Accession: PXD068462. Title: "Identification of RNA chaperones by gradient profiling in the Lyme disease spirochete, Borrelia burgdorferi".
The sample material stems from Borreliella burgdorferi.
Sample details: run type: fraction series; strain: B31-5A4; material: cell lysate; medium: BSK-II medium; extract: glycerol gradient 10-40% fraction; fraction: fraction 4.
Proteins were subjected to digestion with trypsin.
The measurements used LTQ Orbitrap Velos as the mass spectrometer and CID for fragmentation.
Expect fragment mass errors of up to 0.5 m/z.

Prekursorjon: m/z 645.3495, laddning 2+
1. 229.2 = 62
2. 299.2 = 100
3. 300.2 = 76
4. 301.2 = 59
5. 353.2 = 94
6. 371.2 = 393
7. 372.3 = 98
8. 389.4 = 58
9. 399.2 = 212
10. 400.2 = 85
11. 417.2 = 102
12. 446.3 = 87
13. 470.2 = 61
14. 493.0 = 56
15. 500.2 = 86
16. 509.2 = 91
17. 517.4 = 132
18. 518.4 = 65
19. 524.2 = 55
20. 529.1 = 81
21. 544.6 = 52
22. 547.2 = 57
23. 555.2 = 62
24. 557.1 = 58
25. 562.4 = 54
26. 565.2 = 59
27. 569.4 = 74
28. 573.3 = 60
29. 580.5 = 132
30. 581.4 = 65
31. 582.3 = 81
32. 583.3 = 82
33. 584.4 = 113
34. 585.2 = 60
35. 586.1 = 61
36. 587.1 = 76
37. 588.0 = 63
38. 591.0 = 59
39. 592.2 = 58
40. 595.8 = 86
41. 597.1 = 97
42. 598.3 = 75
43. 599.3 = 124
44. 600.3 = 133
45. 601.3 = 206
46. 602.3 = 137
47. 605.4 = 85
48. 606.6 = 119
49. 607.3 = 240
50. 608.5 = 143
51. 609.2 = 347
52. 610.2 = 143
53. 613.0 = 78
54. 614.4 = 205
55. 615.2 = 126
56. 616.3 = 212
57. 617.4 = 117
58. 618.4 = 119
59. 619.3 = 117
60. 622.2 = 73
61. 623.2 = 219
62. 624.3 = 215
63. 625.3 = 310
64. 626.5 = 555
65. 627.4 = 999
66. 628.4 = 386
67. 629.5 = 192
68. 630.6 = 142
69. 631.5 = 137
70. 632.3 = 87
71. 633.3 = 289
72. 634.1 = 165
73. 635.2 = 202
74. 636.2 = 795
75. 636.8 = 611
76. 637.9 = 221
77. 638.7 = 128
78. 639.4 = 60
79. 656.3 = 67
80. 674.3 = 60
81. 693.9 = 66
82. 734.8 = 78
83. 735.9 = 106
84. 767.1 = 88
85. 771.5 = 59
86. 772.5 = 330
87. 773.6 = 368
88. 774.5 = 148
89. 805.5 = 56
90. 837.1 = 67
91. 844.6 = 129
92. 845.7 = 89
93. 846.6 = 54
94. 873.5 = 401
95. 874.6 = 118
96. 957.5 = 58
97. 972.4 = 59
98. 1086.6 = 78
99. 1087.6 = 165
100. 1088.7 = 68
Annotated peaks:
  446.3 y4
  517.4 y5
  772.5 y8
  873.5 y9
  1087.6 y11
  417.2 b4
  674.3 b7
  844.6 b9
  957.5 b10
  1086.6 b11
  599.3 y6-NH3
  399.2 b4-H2O
  500.2 b5-H2O
  656.3 b7-H2O
  636.2 parent-H2O 2+
  845.7 b9 isotope
  874.6 y9 isotope
  1088.7 y11 isotope
Likeliest peptide: TTDVTGVVALEGK
Assignment confidence: firm
PTMs: none
Theoretical neutral mass: 1288.6874 Da
Mass error: -2.3 ppm
Cleavages seen: 8 of 12
Taxon: Borreliella burgdorferi
Precursor neutral mass: 1288.684 Da